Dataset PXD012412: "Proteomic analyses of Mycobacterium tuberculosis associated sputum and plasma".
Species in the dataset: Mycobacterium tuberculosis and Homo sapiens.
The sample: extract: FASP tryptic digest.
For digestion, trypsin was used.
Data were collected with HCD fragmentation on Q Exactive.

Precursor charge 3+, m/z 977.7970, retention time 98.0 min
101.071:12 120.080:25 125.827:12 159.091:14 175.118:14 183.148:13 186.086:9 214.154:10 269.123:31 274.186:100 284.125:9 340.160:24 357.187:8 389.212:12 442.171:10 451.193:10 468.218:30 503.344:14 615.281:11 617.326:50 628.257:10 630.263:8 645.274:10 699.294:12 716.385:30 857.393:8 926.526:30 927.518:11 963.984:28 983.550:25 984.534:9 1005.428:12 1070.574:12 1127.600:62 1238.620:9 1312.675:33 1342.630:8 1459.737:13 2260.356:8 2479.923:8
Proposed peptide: QLGCGWAMSAPGNAQFGQGSGPIVLDDVR
Confidence in the match: fairly confident, 90%
Modifications: none
Elemental formula: C126H195N37O40S2
Matched intensity: 84%
Cleavages seen: 13 of 28
Source protein: Scavenger receptor cysteine-rich domain-containing protein DMBT1 (DMBT1, Q9UGM3)
Peaks accounted for: 274.19 is y2, 1127.60 is y11, 617.33 is y5, 1312.68 is y13, 269.12 is int. PGN, 716.39 is y6, 468.22 is int. PGNAQ, 926.53 is y8, 963.98 is y19^2, 120.08 is immonium F, 983.55 is y9, 340.16 is int. APGN, 159.09 is immonium W, 175.12 is y1, 1459.74 is y14, 389.21 is y3, 1005.43 is b10, 699.29 is b7-17, 101.07 is a1, 1070.57 is y10, 615.28 is int. PGNAQF, 214.15 is a2, 628.26 is b6-17, 442.17 is b5-17, 645.27 is b6, 1238.62 is y12-17, 186.09 is int. NA